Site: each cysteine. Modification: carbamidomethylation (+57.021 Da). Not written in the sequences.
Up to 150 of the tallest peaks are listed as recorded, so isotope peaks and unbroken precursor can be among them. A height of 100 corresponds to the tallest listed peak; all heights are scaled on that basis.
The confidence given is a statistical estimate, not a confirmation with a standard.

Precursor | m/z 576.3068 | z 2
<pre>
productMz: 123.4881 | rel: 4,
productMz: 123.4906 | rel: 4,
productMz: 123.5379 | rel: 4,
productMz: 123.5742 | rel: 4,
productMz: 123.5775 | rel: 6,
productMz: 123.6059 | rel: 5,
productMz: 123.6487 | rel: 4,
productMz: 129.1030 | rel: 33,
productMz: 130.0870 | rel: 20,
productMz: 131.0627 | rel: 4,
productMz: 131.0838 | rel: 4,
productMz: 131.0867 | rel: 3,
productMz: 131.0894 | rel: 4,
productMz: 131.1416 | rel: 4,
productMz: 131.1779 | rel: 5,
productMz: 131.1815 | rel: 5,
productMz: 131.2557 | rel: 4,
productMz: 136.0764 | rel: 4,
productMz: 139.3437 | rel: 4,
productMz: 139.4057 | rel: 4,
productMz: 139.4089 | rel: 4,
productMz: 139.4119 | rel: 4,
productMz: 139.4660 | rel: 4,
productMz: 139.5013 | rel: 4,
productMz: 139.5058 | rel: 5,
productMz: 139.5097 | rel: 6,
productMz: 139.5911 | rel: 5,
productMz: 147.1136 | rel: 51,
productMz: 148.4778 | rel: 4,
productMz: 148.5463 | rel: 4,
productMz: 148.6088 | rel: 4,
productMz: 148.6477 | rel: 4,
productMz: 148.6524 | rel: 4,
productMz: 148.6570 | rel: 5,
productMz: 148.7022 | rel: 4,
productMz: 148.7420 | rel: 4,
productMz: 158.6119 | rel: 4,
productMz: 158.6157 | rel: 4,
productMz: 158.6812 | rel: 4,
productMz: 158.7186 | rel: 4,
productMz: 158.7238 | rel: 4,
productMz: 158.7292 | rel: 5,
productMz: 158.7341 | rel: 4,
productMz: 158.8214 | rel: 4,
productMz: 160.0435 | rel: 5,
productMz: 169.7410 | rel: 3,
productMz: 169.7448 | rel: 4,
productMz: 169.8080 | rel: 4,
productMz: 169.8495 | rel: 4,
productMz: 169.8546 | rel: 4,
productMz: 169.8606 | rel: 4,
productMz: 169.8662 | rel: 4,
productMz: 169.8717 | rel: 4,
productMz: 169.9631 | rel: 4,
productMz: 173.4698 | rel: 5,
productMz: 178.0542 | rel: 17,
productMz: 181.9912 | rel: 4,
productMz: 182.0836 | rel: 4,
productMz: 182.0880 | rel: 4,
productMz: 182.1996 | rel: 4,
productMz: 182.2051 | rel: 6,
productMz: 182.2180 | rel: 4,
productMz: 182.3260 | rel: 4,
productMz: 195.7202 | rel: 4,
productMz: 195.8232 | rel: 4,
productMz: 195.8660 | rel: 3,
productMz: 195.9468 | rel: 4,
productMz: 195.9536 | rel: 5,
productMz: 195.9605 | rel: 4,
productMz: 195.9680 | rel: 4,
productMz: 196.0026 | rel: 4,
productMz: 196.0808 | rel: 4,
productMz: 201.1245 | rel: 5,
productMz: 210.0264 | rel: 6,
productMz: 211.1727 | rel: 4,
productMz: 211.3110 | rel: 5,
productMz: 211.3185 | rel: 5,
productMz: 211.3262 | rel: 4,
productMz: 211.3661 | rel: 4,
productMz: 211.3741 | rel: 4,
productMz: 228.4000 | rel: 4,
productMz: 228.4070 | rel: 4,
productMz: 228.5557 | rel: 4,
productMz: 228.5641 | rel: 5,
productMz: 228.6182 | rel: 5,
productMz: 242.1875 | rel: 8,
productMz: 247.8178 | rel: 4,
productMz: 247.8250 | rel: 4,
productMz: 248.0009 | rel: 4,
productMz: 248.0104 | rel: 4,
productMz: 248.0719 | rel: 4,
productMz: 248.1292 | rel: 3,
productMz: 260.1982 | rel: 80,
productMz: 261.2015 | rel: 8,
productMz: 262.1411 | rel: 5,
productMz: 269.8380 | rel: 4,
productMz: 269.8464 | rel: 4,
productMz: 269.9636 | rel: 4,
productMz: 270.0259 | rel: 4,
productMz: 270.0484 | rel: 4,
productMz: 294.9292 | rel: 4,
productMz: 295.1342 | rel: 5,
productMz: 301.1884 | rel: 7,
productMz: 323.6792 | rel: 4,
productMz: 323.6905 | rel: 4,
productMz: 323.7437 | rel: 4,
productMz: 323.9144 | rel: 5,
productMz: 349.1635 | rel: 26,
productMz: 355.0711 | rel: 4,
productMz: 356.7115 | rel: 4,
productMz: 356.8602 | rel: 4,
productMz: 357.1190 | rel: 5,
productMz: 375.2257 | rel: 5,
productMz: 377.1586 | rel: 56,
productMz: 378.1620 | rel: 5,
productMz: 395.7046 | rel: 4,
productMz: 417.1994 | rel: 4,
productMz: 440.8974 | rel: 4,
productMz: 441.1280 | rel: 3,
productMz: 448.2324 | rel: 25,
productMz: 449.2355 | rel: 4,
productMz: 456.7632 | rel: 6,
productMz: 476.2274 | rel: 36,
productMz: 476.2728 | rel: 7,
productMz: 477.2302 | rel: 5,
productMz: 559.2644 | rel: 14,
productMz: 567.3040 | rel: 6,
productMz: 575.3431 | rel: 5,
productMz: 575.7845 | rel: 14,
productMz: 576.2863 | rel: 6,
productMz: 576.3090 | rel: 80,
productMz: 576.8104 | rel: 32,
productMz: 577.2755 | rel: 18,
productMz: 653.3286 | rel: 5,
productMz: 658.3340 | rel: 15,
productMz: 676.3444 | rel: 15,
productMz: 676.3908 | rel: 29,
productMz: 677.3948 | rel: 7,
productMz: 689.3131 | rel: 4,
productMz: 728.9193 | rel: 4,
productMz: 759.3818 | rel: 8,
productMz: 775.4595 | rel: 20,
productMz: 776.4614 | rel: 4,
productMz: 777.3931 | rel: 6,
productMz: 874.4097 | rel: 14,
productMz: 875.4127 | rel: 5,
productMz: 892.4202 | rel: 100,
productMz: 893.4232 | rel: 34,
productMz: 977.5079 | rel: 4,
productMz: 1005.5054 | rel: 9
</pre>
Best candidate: (pyro)-QGAHVTVTDIK [99%]
Mods: cyclisation to pyroglutamate on the N-terminus
Molecular formula: C50H82N14O17
Theoretical neutral mass: 1150.5982 Da
Error: +0.7 ppm
Intensity explained: 61%
Backbone bonds with an ion: 7 of 10
Source protein: UDP-N-acetylmuramoylalanine--D-glutamate ligase (murD, Q1Q2J8)
Position in protein: 48-58
Protein's organism: Kuenenia stuttgartiensis
Measured neutral mass: 1150.599 Da
Explained peaks: 147.1136 y1+ | 260.1982 y2+ | 375.2257 y3+ | 476.2728 y4+ | 676.3908 y6+ | 775.4595 y7+ | 456.7632 y8++ | 377.1586 b4+ | 476.2274 b5+ | 676.3444 b7+ | 777.3931 b8+ | 892.4202 b9+ | 1005.5054 b10+ | 129.1030 y1-H2O+ | 130.0870 y1-NH3+ | 242.1875 y2-H2O+ | 559.2644 b6-H2O+ | 658.3340 b7-H2O+ | 759.3818 b8-H2O+ | 874.4097 b9-H2O+ | 349.1635 a4+ | 448.2324 a5+ | 977.5079 a10+ | 567.3040 parent-H2O++ | 576.3090 parent++ | 201.1245 internal VT | 417.1994 internal TVTD | 261.2015 y2+ isotope | 378.1620 b4+ isotope | 449.2355 a5+ isotope | 477.2302 b5+ isotope | 576.8104 parent++ isotope | 677.3948 y6+ isotope | 776.4614 y7+ isotope | 875.4127 b9-H2O+ isotope | 893.4232 b9+ isotope

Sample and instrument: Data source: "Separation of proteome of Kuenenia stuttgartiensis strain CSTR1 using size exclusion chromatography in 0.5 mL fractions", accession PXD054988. Species of origin: Candidatus Kuenenia stuttgartensis. Sample details: run type: fraction series; strain: CSTR1; material: cell extract; extract: size exclusion fraction F18 (0.5 mL); fraction: F18. Digestion of the proteins employed trypsin. Which instrument and fragmentation? Orbitrap Fusion and HCD.